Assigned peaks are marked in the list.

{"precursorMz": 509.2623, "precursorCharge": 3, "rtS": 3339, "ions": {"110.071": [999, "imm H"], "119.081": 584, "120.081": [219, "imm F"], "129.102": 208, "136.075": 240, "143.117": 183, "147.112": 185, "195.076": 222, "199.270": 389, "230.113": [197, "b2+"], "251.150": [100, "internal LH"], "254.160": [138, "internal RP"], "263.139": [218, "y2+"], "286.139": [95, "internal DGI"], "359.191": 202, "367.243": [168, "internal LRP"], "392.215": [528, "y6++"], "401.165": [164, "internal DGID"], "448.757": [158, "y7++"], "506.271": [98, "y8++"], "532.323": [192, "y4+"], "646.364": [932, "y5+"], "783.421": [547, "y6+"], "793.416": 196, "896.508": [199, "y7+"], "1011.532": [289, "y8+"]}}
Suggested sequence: TQDGIDLHNLRPF (confidence 99%)
Mods: none; Chemical formula: C67H104N20O21; Precursor mass error: -2.2 ppm; Share of listed intensity explained: 69%; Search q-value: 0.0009; Order taken from the database: T1-Q2, D3-I5, L10-R11, P12-F13

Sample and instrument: The analysed material came from Bos taurus. Recorded for this sample: strain: TBL20 (BL20 infected with Theileria annulata Hissar); material: extracellular vesicles from culture supernatant; treatment: Theileria annulata infection; time: 12 hours conditioning; medium: RPMI with 20% EV-depleted fetal calf serum; extract: ultracentrifugation EV pellet, tryptic digest. Digestion of the proteins employed trypsin. Acquired on Q Exactive.